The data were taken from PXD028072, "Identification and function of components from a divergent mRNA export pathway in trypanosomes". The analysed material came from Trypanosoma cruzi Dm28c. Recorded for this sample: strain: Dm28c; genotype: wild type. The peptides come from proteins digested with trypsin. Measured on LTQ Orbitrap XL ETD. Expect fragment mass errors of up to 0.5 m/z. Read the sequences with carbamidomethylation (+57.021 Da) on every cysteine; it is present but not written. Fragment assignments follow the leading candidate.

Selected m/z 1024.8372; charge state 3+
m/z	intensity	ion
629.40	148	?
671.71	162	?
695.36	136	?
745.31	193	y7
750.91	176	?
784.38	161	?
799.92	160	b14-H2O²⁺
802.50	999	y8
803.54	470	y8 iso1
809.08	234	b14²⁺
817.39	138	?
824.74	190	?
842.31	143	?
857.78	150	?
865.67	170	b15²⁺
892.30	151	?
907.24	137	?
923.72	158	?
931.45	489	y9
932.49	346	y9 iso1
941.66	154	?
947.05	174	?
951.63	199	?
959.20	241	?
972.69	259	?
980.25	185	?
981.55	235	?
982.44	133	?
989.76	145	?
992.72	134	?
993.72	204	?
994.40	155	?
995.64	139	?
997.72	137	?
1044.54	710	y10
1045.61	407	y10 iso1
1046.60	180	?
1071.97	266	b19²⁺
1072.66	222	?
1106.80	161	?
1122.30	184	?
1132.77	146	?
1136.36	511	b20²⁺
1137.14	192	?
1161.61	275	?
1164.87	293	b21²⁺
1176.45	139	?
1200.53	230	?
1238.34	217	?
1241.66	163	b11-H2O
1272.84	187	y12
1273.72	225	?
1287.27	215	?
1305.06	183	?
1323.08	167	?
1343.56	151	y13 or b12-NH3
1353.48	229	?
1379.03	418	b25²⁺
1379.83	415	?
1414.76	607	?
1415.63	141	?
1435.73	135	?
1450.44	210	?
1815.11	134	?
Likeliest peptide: STLEERDAEEVTQQIADILEGDEALAAR (confidence 0.90)
Modified residues: none
Elemental formula: C127H210N36O52
Calculated mass: 3071.4895 Da
Precursor mass error: +0.1 ppm
Share of listed intensity explained: 41%
Bonds covered: 8 of 27
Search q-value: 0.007
Protein's organism: Trypanosoma cruzi
Observed mass: 3071.490 Da
Residues whose order the peaks leave open: S1-Q14, D17-I18, D22-L25, A26-R28